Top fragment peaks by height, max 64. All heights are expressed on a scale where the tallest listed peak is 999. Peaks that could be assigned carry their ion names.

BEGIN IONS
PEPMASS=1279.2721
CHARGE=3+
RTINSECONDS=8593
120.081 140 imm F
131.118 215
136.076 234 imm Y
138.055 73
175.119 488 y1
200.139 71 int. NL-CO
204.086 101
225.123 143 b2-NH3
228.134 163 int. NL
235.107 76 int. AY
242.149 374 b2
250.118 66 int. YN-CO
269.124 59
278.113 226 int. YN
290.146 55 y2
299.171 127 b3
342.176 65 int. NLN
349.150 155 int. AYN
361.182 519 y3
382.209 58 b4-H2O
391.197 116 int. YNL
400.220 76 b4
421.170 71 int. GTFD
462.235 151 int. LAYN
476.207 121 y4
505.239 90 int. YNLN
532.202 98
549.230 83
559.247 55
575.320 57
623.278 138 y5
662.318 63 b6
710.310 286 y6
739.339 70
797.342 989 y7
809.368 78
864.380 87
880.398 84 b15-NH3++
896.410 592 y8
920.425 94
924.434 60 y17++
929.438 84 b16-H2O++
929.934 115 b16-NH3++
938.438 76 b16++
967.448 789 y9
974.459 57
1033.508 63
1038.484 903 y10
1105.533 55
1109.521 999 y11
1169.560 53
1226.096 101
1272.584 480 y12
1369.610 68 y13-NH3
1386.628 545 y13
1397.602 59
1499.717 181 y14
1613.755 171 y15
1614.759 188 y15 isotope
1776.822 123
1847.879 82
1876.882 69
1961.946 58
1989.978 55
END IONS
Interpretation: IQGTFDFFGFNHYTTVLAYNLNYAAAVSSFDADR [99%]
Elemental formula: C178H247N43O53; Error: -0.3 ppm; Matched intensity: 85%; Bond coverage: 21 of 33; Source protein: Lactase/phlorizin hydrolase (Lct, F8VPT3); Precursor neutral mass: 3834.794 Da

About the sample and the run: Organism(s): Mus musculus. Sample details: genotype: wild type; material: intestine; extract: integral membrane fraction (carbonate-extracted); time: adult. Proteins were digested with trypsin.